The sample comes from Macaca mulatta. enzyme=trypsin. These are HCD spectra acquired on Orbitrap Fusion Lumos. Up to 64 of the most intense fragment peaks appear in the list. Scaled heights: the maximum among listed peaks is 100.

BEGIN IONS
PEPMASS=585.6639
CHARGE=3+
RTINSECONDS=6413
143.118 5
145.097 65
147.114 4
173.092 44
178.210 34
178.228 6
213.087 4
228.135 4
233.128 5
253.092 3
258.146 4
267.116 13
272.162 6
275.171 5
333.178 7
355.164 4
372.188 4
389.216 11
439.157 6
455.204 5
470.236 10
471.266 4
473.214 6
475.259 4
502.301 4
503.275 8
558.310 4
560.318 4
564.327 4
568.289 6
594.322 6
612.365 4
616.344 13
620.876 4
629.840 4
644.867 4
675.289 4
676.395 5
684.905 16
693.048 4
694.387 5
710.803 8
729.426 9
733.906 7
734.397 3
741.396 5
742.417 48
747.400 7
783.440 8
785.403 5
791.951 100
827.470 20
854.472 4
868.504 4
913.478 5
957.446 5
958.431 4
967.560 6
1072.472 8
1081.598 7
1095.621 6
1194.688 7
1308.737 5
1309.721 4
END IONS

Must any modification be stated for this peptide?
No modifications to list.

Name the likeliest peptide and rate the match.
TAVDQIREILNINQK
P(correct): 99%

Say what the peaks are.
| m/z | ion |
|---|---|
| 791.95 | y13(2+) |
| 145.10 | a2 |
| 742.42 | y12(2+) |
| 173.09 | b2 |
| 827.47 | y14(2+) |
| 684.91 | y11(2+) |
| 616.34 | y5 |
| 389.22 | y3 |
| 470.24 | int NINQ |
| 729.43 | y6 |
| 783.44 | y13-NH3(2+) |
| 733.91 | y12-NH3(2+) |
| 272.16 | b3 |
| 275.17 | y2 |
| 913.48 | b8 |
| 676.40 | y11-NH3(2+) |
| 228.14 | int LN |
| 564.33 | y9(2+) |
| 372.19 | y3-NH3 |
| 147.11 | y1 |
| 258.15 | y2-NH3 |
| 502.30 | y4 |
| 620.88 | y10(2+) |
| 612.37 | y10-NH3(2+) |

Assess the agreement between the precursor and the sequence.
Using the theoretical m/z of 585.6635, one obtains an error of +0.7 ppm.

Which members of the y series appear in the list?
y1, y2, y3, y4, y5, y6, y9, y10, y11, y12, y13 and y14.

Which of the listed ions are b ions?
b2, b3 and b8.

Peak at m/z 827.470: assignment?
The ion at m/z 827.470 is y14(2+), corresponding to the last 14 residues (AVDQIREILNINQK), charge 2+.